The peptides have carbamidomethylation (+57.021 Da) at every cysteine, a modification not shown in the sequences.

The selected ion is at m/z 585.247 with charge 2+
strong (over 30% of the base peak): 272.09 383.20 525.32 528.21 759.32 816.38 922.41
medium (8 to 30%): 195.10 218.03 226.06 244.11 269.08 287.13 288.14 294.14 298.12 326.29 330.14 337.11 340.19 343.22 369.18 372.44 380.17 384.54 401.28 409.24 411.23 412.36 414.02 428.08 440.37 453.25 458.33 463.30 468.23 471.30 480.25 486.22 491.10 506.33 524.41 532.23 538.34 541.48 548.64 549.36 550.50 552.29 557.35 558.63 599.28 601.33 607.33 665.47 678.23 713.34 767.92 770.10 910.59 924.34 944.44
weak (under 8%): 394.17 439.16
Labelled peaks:
- y2 +PR, 272.09
- y4 +QQ, 528.21
- y5 +A, 599.28
- y6 +C, 759.32
- y6++, 380.17
- y7 +Y, 922.41
- b3 +CSY, 411.23
- b3-NH3, 394.17
- a3 or y3-NH3, 383.20
Peptide: CSYCAQQPR, high
Share of listed intensity explained: 26%; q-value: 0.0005

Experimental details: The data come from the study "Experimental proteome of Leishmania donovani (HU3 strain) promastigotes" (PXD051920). The specimen is from Leishmania donovani. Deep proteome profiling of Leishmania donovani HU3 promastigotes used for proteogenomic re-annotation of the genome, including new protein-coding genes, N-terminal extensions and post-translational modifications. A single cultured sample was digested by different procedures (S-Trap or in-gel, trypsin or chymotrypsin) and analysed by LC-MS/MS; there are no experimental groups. Mid-log promastigotes lysed in SDS/urea buffer; S-Trap trypsin digestion or short-run SDS-PAGE in-gel digestion with trypsin or chymotrypsin; C18 desalting; nanoLC (180 min gradient, C18) on LTQ-Orbitrap Velos Pro, top-20 DDA with dynamic exclusion. Recorded for this sample: strain: HU3; material: promastigote cells; time: mid-logarithmic growth phase; medium: RPMI with 10% fetal bovine serum and hemin. Enzymatic digestion was performed using trypsin. Acquisition was done on LTQ Orbitrap Velos. Fragment masses are of low resolution, good to about 0.5 m/z.